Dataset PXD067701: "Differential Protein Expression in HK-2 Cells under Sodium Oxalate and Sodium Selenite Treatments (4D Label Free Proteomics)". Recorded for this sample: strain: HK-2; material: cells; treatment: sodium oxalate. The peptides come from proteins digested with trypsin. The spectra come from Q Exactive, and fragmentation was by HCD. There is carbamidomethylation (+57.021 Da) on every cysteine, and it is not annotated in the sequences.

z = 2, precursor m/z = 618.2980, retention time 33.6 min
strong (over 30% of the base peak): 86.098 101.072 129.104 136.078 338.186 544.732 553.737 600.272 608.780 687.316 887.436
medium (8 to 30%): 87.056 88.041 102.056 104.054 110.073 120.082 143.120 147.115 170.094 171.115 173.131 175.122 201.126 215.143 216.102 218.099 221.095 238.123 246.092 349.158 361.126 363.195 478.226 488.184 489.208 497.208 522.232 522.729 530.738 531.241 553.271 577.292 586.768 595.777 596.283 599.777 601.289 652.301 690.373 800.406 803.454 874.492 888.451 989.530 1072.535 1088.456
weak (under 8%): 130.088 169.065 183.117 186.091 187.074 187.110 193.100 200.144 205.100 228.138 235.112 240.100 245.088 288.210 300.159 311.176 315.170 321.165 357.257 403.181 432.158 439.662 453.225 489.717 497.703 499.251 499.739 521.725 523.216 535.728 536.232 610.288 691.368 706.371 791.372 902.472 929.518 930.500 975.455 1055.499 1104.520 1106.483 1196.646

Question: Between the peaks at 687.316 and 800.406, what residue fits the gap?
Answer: Here the gap is 113.090, a match for leucine or isoleucine (L/I) with its residue mass of 113.084.

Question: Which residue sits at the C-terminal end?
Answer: R, arginine.

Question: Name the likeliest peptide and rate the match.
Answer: YGQSLSFDYR
Match probability: 0.99

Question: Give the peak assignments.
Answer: y1 at 175.12, y2 at 338.19, y4 at 600.27, y5 at 687.32, y6 at 800.41, y7 at 887.44, y9 at 1072.54, b2 at 221.10, b3 at 349.16, y8-H2O^2 at 499.25, y8-NH3^2 at 499.74, y9-NH3 at 1055.50, a2 at 193.10, a3 at 321.17, imm. L/I at 86.10, imm. D at 88.04, imm. Q at 101.07, imm. F at 120.08, imm. Y at 136.08

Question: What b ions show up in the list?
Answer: b2 and b3.